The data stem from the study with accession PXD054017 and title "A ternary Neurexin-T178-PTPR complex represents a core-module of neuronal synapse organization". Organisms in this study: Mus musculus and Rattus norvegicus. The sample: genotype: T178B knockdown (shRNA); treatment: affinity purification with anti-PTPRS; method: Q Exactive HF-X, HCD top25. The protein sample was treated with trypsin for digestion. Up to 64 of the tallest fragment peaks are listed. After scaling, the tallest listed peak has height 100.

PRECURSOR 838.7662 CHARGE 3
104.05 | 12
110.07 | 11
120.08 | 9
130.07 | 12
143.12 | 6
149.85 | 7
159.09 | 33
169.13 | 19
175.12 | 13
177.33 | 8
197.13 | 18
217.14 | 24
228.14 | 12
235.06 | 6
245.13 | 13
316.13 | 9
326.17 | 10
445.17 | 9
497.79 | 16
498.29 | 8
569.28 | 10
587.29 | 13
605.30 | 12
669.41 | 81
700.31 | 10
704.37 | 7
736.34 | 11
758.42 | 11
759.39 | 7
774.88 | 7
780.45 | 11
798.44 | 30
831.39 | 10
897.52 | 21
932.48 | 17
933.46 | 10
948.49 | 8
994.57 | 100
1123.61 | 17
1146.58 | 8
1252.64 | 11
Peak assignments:
imm(M): 104.05
imm(W): 159.09
internal-PV-CO: 169.13
y1: 175.12
internal-PV: 197.13
a2: 217.14
internal-VQ: 228.14
b2: 245.13
internal-WE: 316.13
internal-EPV: 326.17
internal-WEE: 445.17
y9++: 497.79
b6-H2O: 587.29
b6: 605.30
y6: 669.41
b7: 736.34
y13-H2O++: 774.88
y7-H2O: 780.45
y7: 798.44
y8: 897.52
b9: 948.49
y9: 994.57
y10: 1123.61
y11: 1252.64
Sequence: MLSATTMIVQWEEPVEPNGLIR
Conf.: near certain
Modified residues: none
Elemental formula: C111H180N28O34S2
Theoretical neutral mass: 2513.2658 Da
Error: +4.4 ppm
Share of listed intensity explained: 77%
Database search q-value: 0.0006
Measured neutral mass: 2513.277 Da
Residues whose order the peaks leave open: M1-L2, S3-T6, I8-V9, Q10-W11, P17-I21